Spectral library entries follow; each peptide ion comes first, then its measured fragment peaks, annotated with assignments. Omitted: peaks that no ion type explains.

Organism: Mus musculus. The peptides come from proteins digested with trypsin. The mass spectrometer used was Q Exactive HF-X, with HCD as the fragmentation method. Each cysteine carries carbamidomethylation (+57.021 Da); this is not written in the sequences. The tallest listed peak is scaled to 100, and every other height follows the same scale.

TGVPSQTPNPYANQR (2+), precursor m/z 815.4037
'101.07' '5.4' [imm Q]
'157.10' '3.5' [internal GV]
'159.08' '9.5' [b2]
'175.12' '5.1' [y1]
'185.09' '7.0' [internal PS]
'202.12' '2.6' [internal QT-CO]
'212.10' '3.4' [internal PN]
'216.10' '2.1' [internal SQ]
'230.11' '2.9' [internal QT]
'258.14' '9.8' [b3]
'295.14' '13.5' [internal PSQ-H2O]
'303.18' '3.2' [y2]
'313.15' '18.1' [internal PSQ]
'317.14' '2.3' [internal SQT]
'355.20' '2.2' [b4]
'414.20' '30.7' [internal PSQT]
'417.22' '9.5' [y3]
'442.23' '1.6' [b5]
'480.24' '6.6' [y8++]
'488.26' '8.5' [y4]
'530.76' '3.1' [y9++]
'542.29' '1.6' [a6]
'552.28' '2.2' [b6-H2O]
'570.29' '3.5' [b6]
'585.79' '3.2' [y10-H2O++]
'625.29' '5.7' [internal PSQTPN]
'643.34' '2.3' [a7]
'651.32' '2.4' [y5]
'653.33' '3.7' [b7-H2O]
'654.31' '2.3' [b7-NH3]
'671.33' '5.9' [b7]
'677.83' '19.9' [y12-H2O++]
'678.33' '22.9' [y12-NH3++]
'686.83' '100.0' [y12++]
'736.37' '4.9' [y13++]
'748.37' '26.1' [y6]
'806.88' '2.4' [prec-NH3++]
'862.42' '4.7' [y7]
'942.45' '1.7' [y8-NH3]
'959.47' '98.5' [y8]
'1060.52' '25.3' [y9]
'1171.55' '1.7' [y10-NH3]
'1188.58' '5.4' [y10]
'1275.61' '8.4' [y11]
'1372.66' '22.1' [y12]
P(correct): 0.99

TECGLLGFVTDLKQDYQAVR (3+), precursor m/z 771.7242
'120.08' '100.0' [imm F]
'133.04' '34.7' [imm C(cam)]
'136.08' '31.9' [imm Y]
'175.12' '14.8' [y1]
'203.10' '68.0' [a2]
'213.09' '11.0' [b2-H2O]
'231.10' '46.8' [b2]
'331.14' '36.6' [internal CGL]
'560.81' '10.9' [y9++]
'636.35' '15.0' [y5]
'668.84' '14.8' [y11++]
'718.38' '14.0' [y12++]
'791.91' '17.1' [y13++]
'820.43' '83.1' [y14++]
'876.97' '70.6' [y15++]
'879.44' '23.7' [y7]
'933.50' '11.3' [y16++]
'934.01' '16.4' [y16++ isotope]
'962.02' '39.9' [y17++]
'1007.53' '15.1' [y8]
'1042.03' '57.7' [y18++]
'1336.69' '19.7' [y11]
'1435.74' '11.0' [y12]
P(correct): 0.99

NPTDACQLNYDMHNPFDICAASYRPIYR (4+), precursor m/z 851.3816
'110.07' '21.5' [imm H]
'120.08' '13.9' [imm F]
'175.12' '20.9' [y1]
'184.11' '15.4' [a2]
'195.08' '17.9' [b2-NH3]
'212.10' '45.0' [b2]
'385.17' '19.8' [internal PTDA]
'685.35' '26.4' [y11++]
'797.04' '13.5' [y19+++]
'822.87' '34.7' [y27++++]
'823.12' '50.4' [y27++++ isotope]
'823.37' '38.4' [y27++++ 2nd isotope]
'835.05' '30.6' [y20+++]
'847.13' '20.3' [prec-NH3++++]
'847.38' '23.2' [prec-NH3++++ isotope]
'864.93' '100.0' [y14++]
'872.75' '34.0' [y21+++]
'915.44' '21.7' [y22+++]
'921.96' '51.1' [y15++]
'968.77' '33.1' [y23+++]
'990.49' '26.1' [y16++]
'992.46' '24.1' [y24+++]
'1030.79' '23.6' [y25+++]
'1064.48' '24.1' [y26+++]
'1113.52' '17.2' [y18++]
'1252.07' '17.4' [y20++]
P(correct): 0.99